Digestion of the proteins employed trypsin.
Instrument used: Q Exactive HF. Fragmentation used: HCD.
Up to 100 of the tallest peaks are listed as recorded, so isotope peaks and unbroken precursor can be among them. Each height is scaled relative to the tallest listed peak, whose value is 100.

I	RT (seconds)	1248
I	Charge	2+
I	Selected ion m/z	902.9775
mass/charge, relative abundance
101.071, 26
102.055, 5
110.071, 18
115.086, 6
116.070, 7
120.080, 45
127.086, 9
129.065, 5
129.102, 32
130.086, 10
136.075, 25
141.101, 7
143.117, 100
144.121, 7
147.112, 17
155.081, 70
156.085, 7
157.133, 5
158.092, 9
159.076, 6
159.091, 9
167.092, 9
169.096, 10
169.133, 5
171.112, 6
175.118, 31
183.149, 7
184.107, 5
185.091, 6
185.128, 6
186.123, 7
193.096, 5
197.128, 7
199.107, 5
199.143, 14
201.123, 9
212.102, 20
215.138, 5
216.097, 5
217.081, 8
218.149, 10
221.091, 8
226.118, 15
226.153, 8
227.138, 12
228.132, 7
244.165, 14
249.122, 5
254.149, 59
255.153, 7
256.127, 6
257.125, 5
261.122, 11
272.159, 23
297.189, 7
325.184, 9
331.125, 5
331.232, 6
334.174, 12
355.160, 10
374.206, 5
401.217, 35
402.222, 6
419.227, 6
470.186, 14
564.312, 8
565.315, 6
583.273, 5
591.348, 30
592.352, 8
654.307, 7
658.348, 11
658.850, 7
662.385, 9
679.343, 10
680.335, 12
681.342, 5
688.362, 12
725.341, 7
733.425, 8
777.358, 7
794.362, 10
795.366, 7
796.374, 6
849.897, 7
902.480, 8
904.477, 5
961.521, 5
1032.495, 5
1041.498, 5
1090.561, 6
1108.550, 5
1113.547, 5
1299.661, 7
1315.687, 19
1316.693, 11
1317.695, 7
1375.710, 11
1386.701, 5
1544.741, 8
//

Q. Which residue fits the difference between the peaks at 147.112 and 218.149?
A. They sit 71.037 apart, and that matches alanine (A) (residue mass 71.037).

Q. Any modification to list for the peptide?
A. Yep: carbamidomethylation on the N-terminus.

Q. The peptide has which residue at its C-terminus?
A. Lysine [K].

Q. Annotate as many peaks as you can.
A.
- 101.071: immonium Q
- 102.055: immonium E
- 120.080: immonium F
- 129.102: y1-H2O
- 130.086: y1-NH3
- 136.075: immonium Y
- 141.101: internal AP-CO
- 143.117: a1
- 144.121: a1 13C
- 147.112: y1
- 157.133: internal IA-CO
- 169.096: internal AP
- 171.112: b1
- 185.128: internal IA
- 201.123: y2-NH3
- 218.149: y2
- 226.118: internal PQ
- 244.165: a2
- 249.122: internal TF
- 254.149: b2-H2O
- 255.153: b2-H2O 13C
- 261.122: internal PY
- 272.159: b2
- 331.232: y3
- 355.160: internal PQE
- 374.206: internal PYI
- 401.217: b3-H2O
- 402.222: b3-H2O 13C
- 419.227: b3
- 470.186: internal PQED
- 583.273: internal PQEDI
- 591.348: y5
- 592.352: y5 13C
- 654.307: internal PQEDIA
- 658.348: y12++
- 658.850: y12++ 13C
- 662.385: y6
- 733.425: y7
- 961.521: y9
- 1090.561: y10
- 1315.687: y12
- 1316.693: y12 13C
- 1317.695: y12 13C2
- 1386.701: y13

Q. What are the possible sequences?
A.
1) [Carbamidomethyl]-LTFAPQEDIAAPYIAK - fairly confident

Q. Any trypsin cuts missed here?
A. Missed cleavages: none.